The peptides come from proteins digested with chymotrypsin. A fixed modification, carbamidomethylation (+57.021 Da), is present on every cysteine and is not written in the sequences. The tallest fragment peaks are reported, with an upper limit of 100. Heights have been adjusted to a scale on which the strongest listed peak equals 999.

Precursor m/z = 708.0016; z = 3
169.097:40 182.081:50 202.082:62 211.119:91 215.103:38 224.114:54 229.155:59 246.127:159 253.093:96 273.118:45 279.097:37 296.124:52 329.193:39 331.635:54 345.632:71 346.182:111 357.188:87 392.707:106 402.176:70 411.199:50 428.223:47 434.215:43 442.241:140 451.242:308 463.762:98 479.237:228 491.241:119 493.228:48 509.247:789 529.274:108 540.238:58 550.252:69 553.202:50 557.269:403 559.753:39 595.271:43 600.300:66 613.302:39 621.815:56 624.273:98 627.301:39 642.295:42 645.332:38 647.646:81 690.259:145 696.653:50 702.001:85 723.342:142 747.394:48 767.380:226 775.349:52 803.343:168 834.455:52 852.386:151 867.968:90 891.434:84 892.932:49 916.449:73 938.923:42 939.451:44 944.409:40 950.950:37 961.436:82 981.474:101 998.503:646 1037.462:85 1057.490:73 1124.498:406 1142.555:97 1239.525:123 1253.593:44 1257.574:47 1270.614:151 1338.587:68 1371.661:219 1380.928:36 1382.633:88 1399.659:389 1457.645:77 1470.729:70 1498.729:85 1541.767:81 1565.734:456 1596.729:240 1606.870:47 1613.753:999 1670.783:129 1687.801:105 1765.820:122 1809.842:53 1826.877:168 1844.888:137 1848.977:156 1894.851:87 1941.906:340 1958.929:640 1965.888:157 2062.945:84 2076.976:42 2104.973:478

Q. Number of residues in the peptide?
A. A total of 19 residues.

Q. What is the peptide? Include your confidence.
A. RAEAEARVDSGQEVDGRNY, very high, 99%

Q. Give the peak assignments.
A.
1613.753 b15+
509.247 y4+
998.503 b9+
1565.734 y14+
1124.498 y10+
557.269 b5+
1399.659 b13+
1596.729 b15-NH3+
767.380 b7-NH3+
1371.661 a13+
1826.877 b17+
1965.888 y18+
852.386 y7+
1270.614 b12+
723.342 y6+
442.241 b8++
1670.783 b16+
1239.525 y11+
1765.820 y16+
491.241 b9-NH3++
529.274 a5+
392.707 b7++
981.474 b9-NH3+
624.273 y5+
1142.555 b11+
211.119 b2-NH3+
1382.633 b13-NH3+
357.188 b3+
1894.851 y17+
702.001 prec-H2O+++
1037.462 y9+
1498.729 b14+
1470.729 a14+
1338.587 y12+
540.238 b5-NH3+
1809.842 b17-NH3+
296.124 y2+
411.199 b4-NH3+
182.081 y1+
428.223 b4+
273.118 SGQ internal
1253.593 b12-NH3+
434.215 y3-H2O+
938.923 y17-H2O++
627.301 b12-NH3++
329.193 a3+
215.103 VD internal
279.097 y2-NH3+